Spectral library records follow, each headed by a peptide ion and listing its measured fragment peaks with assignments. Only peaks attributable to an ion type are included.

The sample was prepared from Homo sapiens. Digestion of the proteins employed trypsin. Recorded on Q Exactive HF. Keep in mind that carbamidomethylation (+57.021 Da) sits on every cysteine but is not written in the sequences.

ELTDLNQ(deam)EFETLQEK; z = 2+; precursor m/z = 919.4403
120.081 / 173 imm F
129.103 / 378 y1-H2O
130.087 / 181 y1-NH3
147.113 / 332 y1
201.124 / 162 int DL-CO
215.140 / 1000 a2
217.082 / 202 int TD
225.124 / 164 b2-H2O
229.119 / 80 int DL
243.135 / 272 b2
258.146 / 208 y2-H2O
276.158 / 196 y2
326.173 / 157 b3-H2O
386.206 / 168 y3-H2O
387.190 / 198 y3-NH3
404.216 / 239 y3
441.200 / 196 b4-H2O
459.212 / 130 b4
517.301 / 152 y4
618.349 / 188 y5
747.392 / 158 y6
894.459 / 238 y7
1023.504 / 246 y8
1134.536 / 92 y9-H2O
1152.546 / 198 y9
1249.569 / 94 y10-NH3
1266.592 / 353 y10
1379.666 / 99 y11
1494.708 / 126 y12
1595.758 / 83 y13
1596.754 / 95 y13 M+1
Confidence in the match: very likely
Alternatives: ELTDLN(deam)QEFETLQEK, long shot